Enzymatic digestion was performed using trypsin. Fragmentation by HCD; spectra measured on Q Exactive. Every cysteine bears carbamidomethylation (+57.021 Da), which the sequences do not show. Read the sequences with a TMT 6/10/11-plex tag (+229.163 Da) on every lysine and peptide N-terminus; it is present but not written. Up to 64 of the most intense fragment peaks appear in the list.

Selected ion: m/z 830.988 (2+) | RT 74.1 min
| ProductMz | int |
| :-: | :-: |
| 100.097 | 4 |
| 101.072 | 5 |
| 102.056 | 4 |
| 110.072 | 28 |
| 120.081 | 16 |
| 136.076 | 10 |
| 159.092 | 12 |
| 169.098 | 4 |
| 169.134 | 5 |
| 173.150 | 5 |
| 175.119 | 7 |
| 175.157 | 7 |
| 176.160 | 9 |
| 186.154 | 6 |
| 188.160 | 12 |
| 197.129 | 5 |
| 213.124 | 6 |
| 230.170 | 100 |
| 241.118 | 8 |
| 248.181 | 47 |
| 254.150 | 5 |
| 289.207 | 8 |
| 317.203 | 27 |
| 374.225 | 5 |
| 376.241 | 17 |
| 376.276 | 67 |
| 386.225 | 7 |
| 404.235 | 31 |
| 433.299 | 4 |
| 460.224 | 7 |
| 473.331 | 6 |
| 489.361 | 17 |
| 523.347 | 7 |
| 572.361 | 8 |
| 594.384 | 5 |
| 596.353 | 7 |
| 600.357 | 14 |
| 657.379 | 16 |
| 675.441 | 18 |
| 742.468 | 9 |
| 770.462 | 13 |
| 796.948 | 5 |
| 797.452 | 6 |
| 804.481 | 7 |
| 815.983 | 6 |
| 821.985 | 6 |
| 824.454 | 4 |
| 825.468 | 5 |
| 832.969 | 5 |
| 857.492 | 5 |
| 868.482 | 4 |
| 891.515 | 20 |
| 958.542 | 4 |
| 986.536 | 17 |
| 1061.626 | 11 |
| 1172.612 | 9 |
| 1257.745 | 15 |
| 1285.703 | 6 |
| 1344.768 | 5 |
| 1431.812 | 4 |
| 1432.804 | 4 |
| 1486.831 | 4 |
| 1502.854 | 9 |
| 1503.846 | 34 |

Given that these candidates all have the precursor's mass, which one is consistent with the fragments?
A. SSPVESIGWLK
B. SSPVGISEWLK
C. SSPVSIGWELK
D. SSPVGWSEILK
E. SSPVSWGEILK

The answer is SSPVGISEWLK, option B.

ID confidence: 0.99
Matched peaks:
230.170	whole tag
376.276	y1
404.235	b2
317.203	b1
891.515	y5
675.441	y3
489.361	y2
986.536	b8
376.241	a2
657.379	b5
1257.745	y9
600.357	b4
770.462	b6
159.092	imm W
1061.626	y7
1172.612	b9
742.468	a6
289.207	a1
572.361	a4
804.481	y4
386.225	b2-H2O
821.985	parent-H2O^2
1285.703	b10
857.492	b7
1344.768	y10
254.150	internal PVG
169.134	internal PV-CO
197.129	internal PV
102.056	imm E
958.542	a8